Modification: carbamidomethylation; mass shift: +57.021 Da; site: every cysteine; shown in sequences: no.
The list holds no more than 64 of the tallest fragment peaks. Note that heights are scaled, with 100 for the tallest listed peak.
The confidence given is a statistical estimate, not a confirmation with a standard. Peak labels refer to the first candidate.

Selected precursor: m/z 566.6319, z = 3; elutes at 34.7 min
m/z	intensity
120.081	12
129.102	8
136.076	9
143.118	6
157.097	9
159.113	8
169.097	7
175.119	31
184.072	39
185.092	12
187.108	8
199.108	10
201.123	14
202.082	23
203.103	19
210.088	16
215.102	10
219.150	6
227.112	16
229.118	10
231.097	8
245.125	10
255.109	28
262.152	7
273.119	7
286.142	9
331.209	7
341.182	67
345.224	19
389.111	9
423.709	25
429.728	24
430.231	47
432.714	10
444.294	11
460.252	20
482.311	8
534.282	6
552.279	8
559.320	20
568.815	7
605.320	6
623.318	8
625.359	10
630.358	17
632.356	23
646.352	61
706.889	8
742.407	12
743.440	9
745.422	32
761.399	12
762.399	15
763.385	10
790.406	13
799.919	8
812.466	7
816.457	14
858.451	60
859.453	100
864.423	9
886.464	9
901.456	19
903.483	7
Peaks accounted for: 157.097 [a2], 175.119 [y1], 185.092 [b2], 286.142 [int(VDA)], 345.224 [y3], 460.252 [y4], 552.279 [b7], 559.320 [y5], 623.318 [b8], 646.352 [y6], 745.422 [y7], 816.457 [y8], 864.423 [b11-18]
Suggested sequence: SPAAGPAAGTTAVSVDAVR
Confidence: 0.99
Also possible: none found
Molecular formula: C71H120N22O26 | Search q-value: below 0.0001 | Protein match: Leucine--tRNA ligase (leuS, Q0RCJ1) | Residues: 237-255 | Neutral mass: 1696.874 Da
Likely interfering peptide: GGSAPEGMLGVR (2+, m/z 565.78): 202.082 [b3], 273.119 [b4], 331.209 [y3], 444.294 [y4], 632.356 [y6], 761.399 [y7], 858.451 [y8]

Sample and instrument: The biological material was derived from Frankia alni ACN14a. Proteins briefly run into SDS-PAGE, excised as a single band, trypsin-digested; peptides analysed by nanoLC-MS/MS on a Q Exactive HF. Sample conditions: strain: ACN14a. The peptides result from digestion with trypsin.